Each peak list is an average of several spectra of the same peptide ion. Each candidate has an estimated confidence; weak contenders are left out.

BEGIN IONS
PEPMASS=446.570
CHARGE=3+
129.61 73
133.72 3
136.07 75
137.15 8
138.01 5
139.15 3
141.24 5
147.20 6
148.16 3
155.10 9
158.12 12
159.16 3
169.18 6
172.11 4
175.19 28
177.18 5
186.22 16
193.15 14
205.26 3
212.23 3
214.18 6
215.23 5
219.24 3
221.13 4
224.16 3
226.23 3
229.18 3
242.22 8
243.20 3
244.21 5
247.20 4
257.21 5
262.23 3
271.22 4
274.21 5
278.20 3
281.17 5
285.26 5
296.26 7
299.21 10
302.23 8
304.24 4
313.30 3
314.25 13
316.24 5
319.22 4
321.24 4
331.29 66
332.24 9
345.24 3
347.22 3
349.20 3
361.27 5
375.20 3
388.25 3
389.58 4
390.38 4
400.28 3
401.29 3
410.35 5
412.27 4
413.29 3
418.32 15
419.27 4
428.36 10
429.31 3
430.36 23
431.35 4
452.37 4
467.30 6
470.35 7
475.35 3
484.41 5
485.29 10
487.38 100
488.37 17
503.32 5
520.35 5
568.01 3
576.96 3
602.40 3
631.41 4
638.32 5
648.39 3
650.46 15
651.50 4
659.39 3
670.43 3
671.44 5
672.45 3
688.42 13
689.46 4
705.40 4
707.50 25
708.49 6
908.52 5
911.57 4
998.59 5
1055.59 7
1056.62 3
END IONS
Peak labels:
175.19 → y1
274.21 → y2
331.29 → y3
430.36 → y4
487.38 → y5
650.46 → y6
707.50 → y7
911.57 → y9
998.59 → y10
1055.59 → y11
186.22 → b2
484.41 → b6
631.41 → b7
316.24 → b7^2+
688.42 → b8
908.52 → b10
313.30 → y3-H2O
314.25 → y3-NH3
470.35 → y5-NH3
169.18 → b2-NH3
467.30 → b6-NH3
158.12 → y1-NH3 or a2
136.07 → Imm-Y
431.35 → y4 isotope
488.37 → y5 isotope
651.50 → y6 isotope
689.46 → b8 isotope
708.49 → y7 isotope
1056.62 → y11 isotope
Putative IDs:
1. GKPGSGFGYGVGVR - 0.99
Modified residues: none | Monoisotopic mass: 1336.6888 Da | Share of listed intensity explained: 54% | Bond coverage: 12 of 13

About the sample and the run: Source species: Zea mays. Fragmentation: HCD. MS2 resolution: low (0.5 m/z tolerance).